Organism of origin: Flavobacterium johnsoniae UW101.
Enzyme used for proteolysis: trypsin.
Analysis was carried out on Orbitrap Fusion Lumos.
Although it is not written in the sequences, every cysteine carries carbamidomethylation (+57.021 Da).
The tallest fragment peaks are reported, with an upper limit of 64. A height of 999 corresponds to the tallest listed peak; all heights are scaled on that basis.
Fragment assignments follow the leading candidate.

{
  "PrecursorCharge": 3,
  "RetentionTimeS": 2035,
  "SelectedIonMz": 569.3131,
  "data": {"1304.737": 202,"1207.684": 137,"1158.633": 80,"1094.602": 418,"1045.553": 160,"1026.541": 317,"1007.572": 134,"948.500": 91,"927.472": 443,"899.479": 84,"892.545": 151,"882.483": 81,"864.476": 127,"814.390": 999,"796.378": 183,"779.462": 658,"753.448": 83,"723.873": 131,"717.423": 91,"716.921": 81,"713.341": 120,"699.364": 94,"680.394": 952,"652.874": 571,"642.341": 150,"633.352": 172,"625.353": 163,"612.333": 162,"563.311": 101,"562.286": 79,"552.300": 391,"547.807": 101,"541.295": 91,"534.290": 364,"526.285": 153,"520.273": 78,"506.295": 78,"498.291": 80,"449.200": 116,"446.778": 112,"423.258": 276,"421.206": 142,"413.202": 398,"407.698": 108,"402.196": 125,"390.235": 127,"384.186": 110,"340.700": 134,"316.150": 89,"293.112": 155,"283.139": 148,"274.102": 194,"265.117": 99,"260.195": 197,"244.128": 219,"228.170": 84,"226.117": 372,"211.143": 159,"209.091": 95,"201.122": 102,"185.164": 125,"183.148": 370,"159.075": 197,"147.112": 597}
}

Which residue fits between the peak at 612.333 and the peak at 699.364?
The difference is 87.031, which corresponds to serine (S), residue mass 87.032.

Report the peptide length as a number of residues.
Residues: 15.

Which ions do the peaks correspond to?
ion	m/z
b8	814.390
y5	680.394
y6	779.462
y1	147.112
y11(2+)	652.874
b9	927.472
y9	1094.602
PLSD internal	413.202
y4	552.300
PL-CO internal	183.148
y4-H2O	534.290
b10	1026.541
y3	423.258
DK internal	244.128
y11	1304.737
y2	260.195
b2	159.075
b3	274.102
b8-H2O	796.378
PLSDIV internal	625.353
b6	612.333
PL internal	211.143
EY internal	293.112
PLSDI internal	526.285
y7	892.545
b12(2+)	642.341
KEY internal	421.206
y10	1207.684
y8	1007.572
y5(2+)	340.700
b13(2+)	723.873
y6(2+)	390.235
b4	402.196
y7(2+)	446.778
b4-H2O	384.186
b8(2+)	407.698
LS internal	201.122
p-H2O(3+)	563.311
y9(2+)	547.807
EY-CO internal	265.117
b7	699.364
y12(2+) iso1	717.423
LSD internal	316.150
a9	899.479
VK internal	228.170
y12(2+)	716.921
VKEY internal	520.273

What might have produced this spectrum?
1) TGDKPLSDIVKEYIK: very strong, 99%

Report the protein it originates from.
Ribosomal large subunit pseudouridine synthase D (Fjoh_4712, A5FAQ6), residues 35 to 49.

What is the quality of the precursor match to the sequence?
-7.2 ppm, based on a calculated m/z of 569.3172.

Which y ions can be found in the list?
y1, y2, y3, y4, y5, y6, y7, y8, y9, y10, y11 and y12.